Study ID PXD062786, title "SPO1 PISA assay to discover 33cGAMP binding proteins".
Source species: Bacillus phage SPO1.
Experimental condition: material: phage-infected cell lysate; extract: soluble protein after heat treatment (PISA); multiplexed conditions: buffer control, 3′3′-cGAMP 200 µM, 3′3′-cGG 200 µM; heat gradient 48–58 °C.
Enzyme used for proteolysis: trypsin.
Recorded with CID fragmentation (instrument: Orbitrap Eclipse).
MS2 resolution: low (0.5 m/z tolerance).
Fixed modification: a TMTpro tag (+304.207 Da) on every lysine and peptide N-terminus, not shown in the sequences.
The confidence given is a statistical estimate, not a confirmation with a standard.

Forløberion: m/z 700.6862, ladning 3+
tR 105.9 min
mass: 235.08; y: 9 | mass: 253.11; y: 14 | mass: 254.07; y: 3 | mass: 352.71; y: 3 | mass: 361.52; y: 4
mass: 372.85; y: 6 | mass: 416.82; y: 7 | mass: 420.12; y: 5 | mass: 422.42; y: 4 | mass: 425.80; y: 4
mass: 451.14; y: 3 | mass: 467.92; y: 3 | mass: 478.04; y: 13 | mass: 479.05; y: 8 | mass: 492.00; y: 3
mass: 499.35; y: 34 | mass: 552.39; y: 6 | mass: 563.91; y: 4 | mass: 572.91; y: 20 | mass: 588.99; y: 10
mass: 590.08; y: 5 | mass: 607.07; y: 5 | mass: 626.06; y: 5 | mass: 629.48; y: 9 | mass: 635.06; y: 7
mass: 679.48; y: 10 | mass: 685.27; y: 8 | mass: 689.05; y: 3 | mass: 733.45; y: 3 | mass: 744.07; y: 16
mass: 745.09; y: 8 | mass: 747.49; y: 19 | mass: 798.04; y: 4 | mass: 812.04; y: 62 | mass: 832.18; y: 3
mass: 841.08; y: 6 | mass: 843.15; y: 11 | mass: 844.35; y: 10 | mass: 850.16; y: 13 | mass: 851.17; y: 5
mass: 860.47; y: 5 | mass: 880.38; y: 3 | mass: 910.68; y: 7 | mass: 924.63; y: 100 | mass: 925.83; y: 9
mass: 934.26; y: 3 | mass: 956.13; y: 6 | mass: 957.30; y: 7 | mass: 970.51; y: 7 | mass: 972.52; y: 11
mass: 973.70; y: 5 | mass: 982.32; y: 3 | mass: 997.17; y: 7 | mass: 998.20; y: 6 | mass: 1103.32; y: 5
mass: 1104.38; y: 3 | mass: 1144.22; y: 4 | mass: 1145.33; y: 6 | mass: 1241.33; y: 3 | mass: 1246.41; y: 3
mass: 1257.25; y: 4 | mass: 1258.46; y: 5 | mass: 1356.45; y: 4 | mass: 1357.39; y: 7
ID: DTGGSQFFIVHEPQPH (99%)
Elemental formula: C89[13C]7H139N23[15N]2O28; Precursor error: -1.4 ppm; Explained intensity: 63%; Cleavages seen: 11 of 15; Precursor neutral mass: 2099.037 Da; Peptide ends: one end was not made by the enzyme; Residues the ladder does not order: T2-G4, S5-Q6, P13-Q14
Fragment matches: b14^2 at 924.63; b12^2 at 812.04; b7^2 at 499.35; b8^2 at 572.91; b11^2 at 747.49; y6 at 744.07; y4 at 478.04; b6 at 850.16; b15^2 at 972.52; y7 at 843.15; y5-H2O at 588.99; b9^2 at 629.48; y6 isotope at 745.09; b7 at 997.17; b4 at 635.06; b7 isotope at 998.20; b1 at 420.12; y5 at 607.07; y9 at 1103.32; b10 at 1356.45; b8 at 1144.22; y9 isotope at 1104.38